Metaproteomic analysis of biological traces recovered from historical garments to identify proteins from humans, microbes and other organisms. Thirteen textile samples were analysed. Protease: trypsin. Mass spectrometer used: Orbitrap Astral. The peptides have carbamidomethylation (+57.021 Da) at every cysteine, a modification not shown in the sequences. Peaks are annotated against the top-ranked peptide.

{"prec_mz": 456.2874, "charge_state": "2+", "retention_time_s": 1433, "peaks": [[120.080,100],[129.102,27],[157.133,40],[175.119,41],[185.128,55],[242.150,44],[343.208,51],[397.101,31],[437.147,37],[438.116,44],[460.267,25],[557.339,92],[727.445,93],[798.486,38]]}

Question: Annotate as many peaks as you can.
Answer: y1 +R 175.119, y3 +PA 343.208, y5 +TL 557.339, y7 +GL 727.445, y8 +A 798.486, b2 +LA 185.128, b3 +G 242.150, a2 157.133

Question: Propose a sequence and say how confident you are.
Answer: LAGLTLPAR (secure, 99%)

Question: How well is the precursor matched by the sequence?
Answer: Using the theoretical m/z of 456.2873, one obtains an error of +0.3 ppm.

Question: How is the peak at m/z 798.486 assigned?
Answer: You are looking at y8 at m/z 798.486, which corresponds to the last 8 residues (AGLTLPAR), charge 1+.

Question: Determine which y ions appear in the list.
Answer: y1, y3, y5, y7 and y8.